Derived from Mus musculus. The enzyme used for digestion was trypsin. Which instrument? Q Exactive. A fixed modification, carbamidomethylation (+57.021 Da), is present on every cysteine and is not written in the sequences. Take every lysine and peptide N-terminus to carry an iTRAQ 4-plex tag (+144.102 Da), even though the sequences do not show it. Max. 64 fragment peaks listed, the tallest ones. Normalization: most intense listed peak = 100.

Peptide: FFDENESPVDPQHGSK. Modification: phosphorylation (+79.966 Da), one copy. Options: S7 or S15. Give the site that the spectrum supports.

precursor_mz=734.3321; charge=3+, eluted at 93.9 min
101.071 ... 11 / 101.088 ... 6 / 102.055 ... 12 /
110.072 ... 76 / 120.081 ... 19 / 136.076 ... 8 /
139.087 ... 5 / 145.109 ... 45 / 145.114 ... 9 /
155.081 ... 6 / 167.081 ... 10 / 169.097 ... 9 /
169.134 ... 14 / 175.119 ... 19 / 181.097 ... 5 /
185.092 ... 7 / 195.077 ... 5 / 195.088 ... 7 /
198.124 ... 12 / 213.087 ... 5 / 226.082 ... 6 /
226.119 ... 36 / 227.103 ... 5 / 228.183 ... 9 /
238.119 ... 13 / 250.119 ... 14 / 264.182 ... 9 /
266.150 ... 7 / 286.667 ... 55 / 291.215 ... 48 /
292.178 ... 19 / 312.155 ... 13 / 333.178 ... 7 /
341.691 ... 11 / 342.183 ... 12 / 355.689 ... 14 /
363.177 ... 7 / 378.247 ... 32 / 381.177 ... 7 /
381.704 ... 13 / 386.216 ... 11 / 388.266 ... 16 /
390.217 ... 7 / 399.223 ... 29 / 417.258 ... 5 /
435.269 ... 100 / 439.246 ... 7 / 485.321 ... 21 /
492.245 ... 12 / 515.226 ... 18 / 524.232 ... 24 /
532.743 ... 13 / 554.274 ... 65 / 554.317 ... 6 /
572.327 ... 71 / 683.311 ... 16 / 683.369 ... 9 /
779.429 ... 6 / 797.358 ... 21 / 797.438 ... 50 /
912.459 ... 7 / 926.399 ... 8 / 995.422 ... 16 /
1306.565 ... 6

For y(4)++ at 286.667, y(3) at 435.269 and y(4) at 572.327, S7 gives a match and placement on S15 gives none. S7 carries the modification: FFDENES(ph)PVDPQHGSK.

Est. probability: 99%
Assigned peaks: 101.07 (imm. Q), 102.06 (imm. E), 110.07 (imm. H), 120.08 (imm. F), 145.11 (whole tag), 185.09 (internal DP-CO), 195.09 (internal HG), 198.12 (internal PQ-CO), 213.09 (internal DP), 226.12 (internal PQ), 264.18 (a(1)), 286.67 (y(4)++), 291.22 (y(1)), 292.18 (b(1)), 312.16 (internal PVD), 341.69 (y(5)-H2O++), 342.18 (y(5)-NH3++), 363.18 (internal PQH), 378.25 (y(2)), 390.22 (y(6)-H2O++), 399.22 (y(6)++), 417.26 (y(3)-H2O), 435.27 (y(3)), 439.25 (b(2)), 554.27 (b(3)), 554.32 (y(4)-H2O), 572.33 (y(4)), 683.31 (b(4)), 779.43 (y(6)-H2O), 797.36 (b(5)), 797.44 (y(6)), 912.46 (y(7)), 926.40 (b(6)), 995.42 (b(7)-H3PO4), 1306.57 (b(10)-H3PO4)